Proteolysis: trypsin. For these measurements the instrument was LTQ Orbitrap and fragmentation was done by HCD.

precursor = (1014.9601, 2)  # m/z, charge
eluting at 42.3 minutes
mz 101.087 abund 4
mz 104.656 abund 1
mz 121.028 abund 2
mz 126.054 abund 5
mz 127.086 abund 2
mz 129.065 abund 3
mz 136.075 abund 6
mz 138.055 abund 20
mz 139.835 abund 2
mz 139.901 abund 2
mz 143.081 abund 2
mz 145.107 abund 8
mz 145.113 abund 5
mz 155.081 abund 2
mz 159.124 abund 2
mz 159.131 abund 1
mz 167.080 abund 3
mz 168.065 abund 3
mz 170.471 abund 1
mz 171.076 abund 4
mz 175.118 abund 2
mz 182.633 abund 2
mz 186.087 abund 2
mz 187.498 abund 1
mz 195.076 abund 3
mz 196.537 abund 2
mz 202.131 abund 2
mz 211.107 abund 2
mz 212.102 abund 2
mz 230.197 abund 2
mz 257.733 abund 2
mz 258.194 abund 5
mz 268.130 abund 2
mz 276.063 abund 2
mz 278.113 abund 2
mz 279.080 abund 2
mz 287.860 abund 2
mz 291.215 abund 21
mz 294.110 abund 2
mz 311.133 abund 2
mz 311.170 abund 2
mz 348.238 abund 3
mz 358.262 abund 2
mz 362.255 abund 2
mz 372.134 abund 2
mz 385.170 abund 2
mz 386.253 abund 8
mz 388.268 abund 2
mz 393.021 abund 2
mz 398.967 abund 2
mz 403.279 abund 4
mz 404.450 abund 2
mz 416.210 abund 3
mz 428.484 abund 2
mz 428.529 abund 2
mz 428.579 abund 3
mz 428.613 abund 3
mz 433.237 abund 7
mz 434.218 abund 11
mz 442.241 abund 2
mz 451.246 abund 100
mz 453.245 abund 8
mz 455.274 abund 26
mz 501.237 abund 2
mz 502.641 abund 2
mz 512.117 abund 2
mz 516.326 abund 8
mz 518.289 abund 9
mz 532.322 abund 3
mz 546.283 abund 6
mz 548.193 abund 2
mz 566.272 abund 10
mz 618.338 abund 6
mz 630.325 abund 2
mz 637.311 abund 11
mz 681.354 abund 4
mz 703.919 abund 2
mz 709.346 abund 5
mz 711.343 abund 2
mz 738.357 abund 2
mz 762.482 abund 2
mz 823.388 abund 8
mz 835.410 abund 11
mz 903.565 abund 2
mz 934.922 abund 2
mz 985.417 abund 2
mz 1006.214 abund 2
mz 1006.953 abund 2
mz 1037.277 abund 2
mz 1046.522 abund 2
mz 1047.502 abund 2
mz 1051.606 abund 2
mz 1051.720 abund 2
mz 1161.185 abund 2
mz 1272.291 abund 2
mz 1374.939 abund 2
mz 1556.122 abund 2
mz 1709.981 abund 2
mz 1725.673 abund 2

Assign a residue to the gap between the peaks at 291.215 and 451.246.
Observed 160.031, residue mass 160.031, matched to cysteine (C) with carbamidomethylation.

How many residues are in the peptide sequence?
It contains 14 residues.

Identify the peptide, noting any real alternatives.
[+144.1021]-LQC[+57.0215]YNC[+57.0215]PNPTADC[+57.0215]K[+144.1021]
Certainty: very high, 99%
Also possible: n/a

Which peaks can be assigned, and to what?
immonium Y	136.08
int PN	212.10
a1	230.20
b1	258.19
int DC[+57.0215]	276.06
int YN	278.11
y1	291.22
int NC[+57.0215]P	372.13
int PTAD	385.17
b2	386.25
y2-H2O	433.24
y2-NH3	434.22
y2	451.25
a3	518.29
b3	546.28
y3	566.27
y4	637.31
a4	681.35
b4	709.35
y5	738.36
b5	823.39
y6	835.41

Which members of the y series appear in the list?
y1, y2, y3, y4, y5 and y6.